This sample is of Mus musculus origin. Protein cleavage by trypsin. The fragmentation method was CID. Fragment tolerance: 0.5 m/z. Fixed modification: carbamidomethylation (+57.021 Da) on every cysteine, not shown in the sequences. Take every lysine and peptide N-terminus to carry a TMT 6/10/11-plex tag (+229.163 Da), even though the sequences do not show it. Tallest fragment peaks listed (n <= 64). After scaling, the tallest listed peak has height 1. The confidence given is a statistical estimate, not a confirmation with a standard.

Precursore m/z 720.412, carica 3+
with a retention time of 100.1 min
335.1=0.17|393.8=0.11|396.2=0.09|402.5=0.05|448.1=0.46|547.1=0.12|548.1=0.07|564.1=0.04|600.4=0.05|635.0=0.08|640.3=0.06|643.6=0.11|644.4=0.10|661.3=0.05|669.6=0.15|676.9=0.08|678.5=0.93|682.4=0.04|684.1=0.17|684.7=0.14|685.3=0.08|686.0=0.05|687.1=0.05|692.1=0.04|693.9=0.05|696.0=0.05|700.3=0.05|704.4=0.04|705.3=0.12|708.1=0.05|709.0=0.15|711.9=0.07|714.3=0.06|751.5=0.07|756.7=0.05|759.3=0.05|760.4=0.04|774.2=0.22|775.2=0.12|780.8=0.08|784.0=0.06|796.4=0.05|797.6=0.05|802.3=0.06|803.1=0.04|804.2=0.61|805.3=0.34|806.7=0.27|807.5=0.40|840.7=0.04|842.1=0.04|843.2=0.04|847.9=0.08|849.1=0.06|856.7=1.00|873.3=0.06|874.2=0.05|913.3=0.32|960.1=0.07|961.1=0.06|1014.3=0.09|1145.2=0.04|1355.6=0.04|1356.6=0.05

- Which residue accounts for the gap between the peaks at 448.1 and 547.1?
  Observed difference: 99.0. Matching residue: valine (V). Residue mass: 99.1.

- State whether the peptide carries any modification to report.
  No modifications to list.

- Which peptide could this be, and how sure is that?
  LFQSVPIGQSVNLVLCR (99%)

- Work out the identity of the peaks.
  856.7 is b14²⁺; 678.5 is y12²⁺; 804.2 is b5; 448.1 is y3; 805.3 is b5 isotope; 913.3 is b15²⁺; 806.7 is b13²⁺; 774.2 is y6; 335.1 is y2; 684.7 is b11-H2O²⁺ or b11-NH3²⁺; 705.3 is b4; 547.1 is y4; 775.2 is y6 isotope; 643.6 is b10²⁺; 1014.3 is b7; 847.9 is b14-H2O²⁺ or b14-NH3²⁺; 635.0 is b10-H2O²⁺; 1355.6 is y12

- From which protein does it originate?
  Membrane-associated guanylate kinase, WW and PDZ domain-containing protein 2 (Magi2, Q9WVQ1), residues 491 to 507 (other genes whose proteins hold it: 1).